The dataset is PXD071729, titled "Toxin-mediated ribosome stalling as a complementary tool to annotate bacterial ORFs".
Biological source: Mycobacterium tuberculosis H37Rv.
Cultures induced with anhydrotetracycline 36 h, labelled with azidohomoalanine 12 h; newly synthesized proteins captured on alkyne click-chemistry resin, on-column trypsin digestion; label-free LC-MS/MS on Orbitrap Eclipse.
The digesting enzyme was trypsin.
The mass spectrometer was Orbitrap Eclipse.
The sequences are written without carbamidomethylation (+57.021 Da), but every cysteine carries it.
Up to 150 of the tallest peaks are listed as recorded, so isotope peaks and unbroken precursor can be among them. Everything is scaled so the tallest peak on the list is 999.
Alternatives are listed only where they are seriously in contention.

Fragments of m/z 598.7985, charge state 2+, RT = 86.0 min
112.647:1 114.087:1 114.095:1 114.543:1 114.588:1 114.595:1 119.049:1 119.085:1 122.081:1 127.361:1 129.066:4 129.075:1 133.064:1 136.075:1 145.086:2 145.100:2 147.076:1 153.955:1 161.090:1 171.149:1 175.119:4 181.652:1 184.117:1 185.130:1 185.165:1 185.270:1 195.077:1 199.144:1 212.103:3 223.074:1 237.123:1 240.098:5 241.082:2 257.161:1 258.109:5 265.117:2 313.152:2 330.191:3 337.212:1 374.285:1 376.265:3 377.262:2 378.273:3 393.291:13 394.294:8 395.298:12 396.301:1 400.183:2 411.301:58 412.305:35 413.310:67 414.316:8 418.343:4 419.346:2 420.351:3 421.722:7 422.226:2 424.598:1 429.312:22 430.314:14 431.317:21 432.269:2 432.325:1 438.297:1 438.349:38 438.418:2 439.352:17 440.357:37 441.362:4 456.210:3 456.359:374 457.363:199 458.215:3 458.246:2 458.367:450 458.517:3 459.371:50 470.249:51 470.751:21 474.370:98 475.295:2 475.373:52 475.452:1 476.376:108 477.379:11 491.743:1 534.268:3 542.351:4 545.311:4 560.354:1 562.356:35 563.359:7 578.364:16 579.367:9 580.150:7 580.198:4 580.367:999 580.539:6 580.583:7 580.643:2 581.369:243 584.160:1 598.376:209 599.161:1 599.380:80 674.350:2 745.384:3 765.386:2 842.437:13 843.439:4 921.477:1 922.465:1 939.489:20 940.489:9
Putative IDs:
1. EQPPAEGVVDR: possible
Ion assignments: y1 (175.119) | b2-H2O (240.098) | b2-NH3 (241.082) | b2 (258.109) | y8++ (421.722) | y8++ isotope (422.226) | y9++ (470.249) | y9++ isotope (470.751) | y10++ (534.268) | y5 (545.311) | y6 (674.350) | y7 (745.384) | y8 (842.437) | y8 isotope (843.439) | y9-H2O (921.477) | y9-NH3 (922.465) | y9 (939.489) | y9 isotope (940.489)